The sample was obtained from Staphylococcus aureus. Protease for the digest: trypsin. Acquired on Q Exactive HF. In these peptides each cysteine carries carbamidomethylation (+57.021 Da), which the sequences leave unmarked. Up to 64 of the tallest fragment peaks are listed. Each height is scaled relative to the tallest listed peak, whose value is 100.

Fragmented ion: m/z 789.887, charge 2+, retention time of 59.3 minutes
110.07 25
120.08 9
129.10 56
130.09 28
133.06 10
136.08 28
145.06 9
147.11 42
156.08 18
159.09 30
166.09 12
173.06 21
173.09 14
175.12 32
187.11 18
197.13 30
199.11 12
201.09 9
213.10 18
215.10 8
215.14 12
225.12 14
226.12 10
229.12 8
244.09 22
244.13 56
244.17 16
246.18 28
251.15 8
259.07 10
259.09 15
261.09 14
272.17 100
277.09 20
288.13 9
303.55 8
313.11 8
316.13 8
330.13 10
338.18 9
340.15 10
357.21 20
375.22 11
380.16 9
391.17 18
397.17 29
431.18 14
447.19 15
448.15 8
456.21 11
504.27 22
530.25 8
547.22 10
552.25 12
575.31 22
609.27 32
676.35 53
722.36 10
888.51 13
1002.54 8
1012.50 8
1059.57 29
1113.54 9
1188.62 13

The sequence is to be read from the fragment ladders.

The 2+ precursor ion, m/z 789.887, has neutral mass 1577.759 Da.

y ladder, read from the C-terminal end, beginning with water plus a proton (19.018):
y1 147.11: +128.09 = K
y2 246.18: +99.07 = V
y3 375.22: +129.04 = E
y4 504.27: +129.05 = E
y5 575.31: +71.04 = A
y6 676.35: +101.04 = T
y8 888.51: +212.16 = possibly L/I + V (order not shown)
y9 1002.54: +114.03 = N
y10 1059.57: +57.03 = G
y11 1188.62: +129.05 = E
End of the y ladder to MH+: 390.15 = residues not identified by this step

Starting from a proton (1.007), the b series reads from the N-terminus:
b2 145.06: +144.05 = possibly G + S (order not shown)
b3 244.13: +99.07 = V
b4 391.17: +147.04 = M(+15.99)

Combined: [gap 144.05]VM[+15.9949]EGN[gap 212.16]TAEEVK. These steps give only the mass of each gap.

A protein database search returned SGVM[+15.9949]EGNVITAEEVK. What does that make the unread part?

Gap 144.05 -> SG (144.053)
Gap 212.16 -> VI (212.152)
Total: 1577.761 Da calculated, 1577.759 Da from the precursor.

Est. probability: 99%
Peaks accounted for: 129.10 y1-H2O | 130.09 y1-NH3 | 145.06 b2 | 147.11 y1 | 226.12 b3-H2O | 244.13 b3 | 246.18 y2 | 330.13 int AEE | 357.21 y3-H2O | 375.22 y3 | 391.17 b4 | 431.18 int TAEE | 448.15 int M[+15.9949]EGN | 456.21 b5-CH4SO | 504.27 y4 | 575.31 y5 | 676.35 y6 | 888.51 y8 | 1002.54 y9 | 1059.57 y10 | 1188.62 y11